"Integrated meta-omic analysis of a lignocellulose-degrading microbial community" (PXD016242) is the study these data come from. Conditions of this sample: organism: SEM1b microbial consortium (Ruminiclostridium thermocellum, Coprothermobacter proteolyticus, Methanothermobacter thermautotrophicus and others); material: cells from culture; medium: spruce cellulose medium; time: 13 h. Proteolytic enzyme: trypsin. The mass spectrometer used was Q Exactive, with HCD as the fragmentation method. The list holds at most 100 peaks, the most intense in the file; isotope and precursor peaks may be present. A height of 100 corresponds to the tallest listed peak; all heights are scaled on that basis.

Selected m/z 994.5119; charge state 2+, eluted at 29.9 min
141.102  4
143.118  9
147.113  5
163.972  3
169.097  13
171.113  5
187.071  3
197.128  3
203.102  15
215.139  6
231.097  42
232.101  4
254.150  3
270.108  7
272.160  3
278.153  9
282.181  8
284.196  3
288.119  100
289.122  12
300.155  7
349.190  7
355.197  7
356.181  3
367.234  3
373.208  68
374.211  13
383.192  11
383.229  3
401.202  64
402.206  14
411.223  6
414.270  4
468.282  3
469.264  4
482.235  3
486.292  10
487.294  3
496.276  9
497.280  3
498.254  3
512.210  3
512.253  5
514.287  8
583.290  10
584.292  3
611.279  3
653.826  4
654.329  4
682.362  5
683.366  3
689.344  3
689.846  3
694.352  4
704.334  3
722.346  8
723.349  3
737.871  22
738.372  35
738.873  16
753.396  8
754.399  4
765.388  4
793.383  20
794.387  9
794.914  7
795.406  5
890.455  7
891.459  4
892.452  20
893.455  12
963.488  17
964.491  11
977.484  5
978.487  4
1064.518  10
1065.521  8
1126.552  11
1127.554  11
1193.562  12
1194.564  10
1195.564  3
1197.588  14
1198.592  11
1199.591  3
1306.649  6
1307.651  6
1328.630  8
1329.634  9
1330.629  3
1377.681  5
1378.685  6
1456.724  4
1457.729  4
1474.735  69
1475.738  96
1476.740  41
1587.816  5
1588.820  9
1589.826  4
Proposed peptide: TEGIIPAIESSHAVAYAMK
Probability: 0.99
Other possibilities: none in contention
Calculated monoisotopic mass: 1987.0085 Da
Precursor error: +0.4 ppm
Matched intensity: 77%
Organism: Acetivibrio thermocellus
Observed mass: 1987.009 Da
Order taken from the database: T1-E2, A7-I8
Fragment ions: int PA-CO at 141.10 | int GI-CO at 143.12 | y1 at 147.11 | int PA at 169.10 | int GI at 171.11 | int EG at 187.07 | a2 at 203.10 | b2 at 231.10 | b2 M+1 at 232.10 | b3-H2O at 270.11 | y2 at 278.15 | int IPA at 282.18 | int GII at 284.20 | b3 at 288.12 | b3 M+1 at 289.12 | int EGI at 300.16 | y3 at 349.19 | a4 at 373.21 | a4 M+1 at 374.21 | b4-H2O at 383.19 | b4 at 401.20 | b4 M+1 at 402.21 | int PAIE at 411.22 | a5 at 486.29 | a5 M+1 at 487.29 | b5-H2O at 496.28 | b5-H2O M+1 at 497.28 | int PAIES at 498.25 | y4 at 512.25 | b5 at 514.29 | y5 at 583.29 | y5 M+1 at 584.29 | y6 at 682.36 | y6 M+1 at 683.37 | y13++ at 689.34 | y13++ M+1 at 689.85 | y14++ at 737.87 | y14++ M+1 at 738.37 | y14++ M+2 at 738.87 | y7 at 753.40 | y7 M+1 at 754.40 | y8 at 890.46 | y8 M+1 at 891.46 | y9 at 977.48 | y9 M+1 at 978.49 | y10 at 1064.52 | y10 M+1 at 1065.52 | y11 at 1193.56 | y11 M+1 at 1194.56 | y11 M+2 at 1195.56 | y13 at 1377.68 | y13 M+1 at 1378.69 | y14-H2O at 1456.72 | y14-H2O M+1 at 1457.73 | y14 at 1474.74 | y14 M+1 at 1475.74 | y14 M+2 at 1476.74 | y15 at 1587.82 | y15 M+1 at 1588.82 | y15 M+2 at 1589.83